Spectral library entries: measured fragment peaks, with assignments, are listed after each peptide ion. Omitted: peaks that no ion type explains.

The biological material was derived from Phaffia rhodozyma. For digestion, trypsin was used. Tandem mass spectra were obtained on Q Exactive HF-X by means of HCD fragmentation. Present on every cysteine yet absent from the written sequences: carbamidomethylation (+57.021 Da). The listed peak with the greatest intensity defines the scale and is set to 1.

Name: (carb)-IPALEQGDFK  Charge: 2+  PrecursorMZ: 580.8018
{120.081, 0.37} F immonium
{129.102, 0.76} a1
{130.086, 0.10} y1-NH3
{147.113, 0.20} y1
{157.097, 0.16} b1
{254.149, 0.08} b2
{282.181, 0.23} PAL internal
{294.181, 0.60} y2
{325.186, 0.08} b3
{411.223, 0.14} PALE internal
{466.229, 0.10} y4
{502.756, 1.00} y9++
{577.259, 0.07} y5-NH3
{594.288, 0.17} y5
{705.318, 0.08} y6-H2O
{723.330, 0.29} y6
{836.419, 0.61} y7
{907.450, 0.52} y8
{1004.503, 0.32} y9
P(correct): 90%

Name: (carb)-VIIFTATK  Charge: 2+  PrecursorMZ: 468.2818
{115.087, 1.00} a1
{120.081, 0.89} F immonium
{129.102, 0.11} y1-H2O
{143.082, 0.78} b1
{147.113, 0.08} y1
{248.160, 0.23} y2
{256.165, 0.36} b2
{319.197, 0.22} y3
{420.244, 0.27} y4
{567.313, 0.67} y5
{680.398, 0.78} y6
{793.481, 0.36} y7
P(correct): 90%